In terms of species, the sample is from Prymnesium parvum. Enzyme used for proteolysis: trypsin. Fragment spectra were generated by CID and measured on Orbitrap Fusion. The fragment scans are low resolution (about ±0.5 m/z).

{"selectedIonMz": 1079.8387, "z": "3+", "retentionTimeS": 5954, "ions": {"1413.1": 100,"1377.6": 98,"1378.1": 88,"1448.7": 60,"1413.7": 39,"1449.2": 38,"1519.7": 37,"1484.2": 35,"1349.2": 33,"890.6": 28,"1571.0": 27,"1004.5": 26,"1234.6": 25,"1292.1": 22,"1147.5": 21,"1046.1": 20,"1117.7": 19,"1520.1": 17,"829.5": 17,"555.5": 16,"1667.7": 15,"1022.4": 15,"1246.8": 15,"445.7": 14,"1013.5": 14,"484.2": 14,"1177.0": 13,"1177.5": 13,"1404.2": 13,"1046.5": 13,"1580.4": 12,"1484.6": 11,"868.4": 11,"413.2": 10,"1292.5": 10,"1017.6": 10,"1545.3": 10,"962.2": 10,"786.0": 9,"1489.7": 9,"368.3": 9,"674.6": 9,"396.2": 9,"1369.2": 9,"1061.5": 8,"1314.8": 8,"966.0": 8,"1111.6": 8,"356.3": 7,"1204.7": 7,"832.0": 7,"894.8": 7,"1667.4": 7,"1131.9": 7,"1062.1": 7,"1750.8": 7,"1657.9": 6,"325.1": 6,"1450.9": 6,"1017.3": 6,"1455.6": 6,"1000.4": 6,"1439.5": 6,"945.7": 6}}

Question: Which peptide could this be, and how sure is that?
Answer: AQAAAAGNDDMMGGMGMSPNLEINPTHPVVLK
How sure: firm
Close rivals: nothing close

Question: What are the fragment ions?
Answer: b4-NH3 (325.1) | b5-NH3 (396.2) | b5 (413.2) | b6 (484.2) | y5 (555.5) | y14^2 (786.0) | y15^2 (829.5) | b10-NH3 (868.4) | y8 (890.6) | y9 (1004.5) | y30^3 (1013.5) | y19^2 (1017.6) | y20^2 (1046.1) | y21^2 (1111.6) | y10 or b23^2 (1117.7) | b12 (1147.5) | y22^2 (1177.0) | b13 (1204.7) | y23^2 (1234.6) | y11 (1246.8) | y24^2 (1292.1) | y25^2 (1349.2) | y26^2 (1377.6) | y27-H2O^2 (1404.2) | y27^2 (1413.1) | y28^2 (1448.7) | y29^2 (1484.2) | b30^2 (1489.7) | y30^2 (1519.7) | y14 (1571.0) | y15 (1657.9) | b18 (1667.7)

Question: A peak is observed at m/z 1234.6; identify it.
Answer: m/z 1234.6 = y23^2; the last 23 residues (DMMGGMGMSPNLEINPTHPVVLK), charge 2+.

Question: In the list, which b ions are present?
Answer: b5, b6, b12, b13, b18 and b30.

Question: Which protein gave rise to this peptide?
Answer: Histidine kinase/HSP90-like ATPase domain-containing protein (AB1Y20_002618, A0AB34JB56), residues 676 to 707.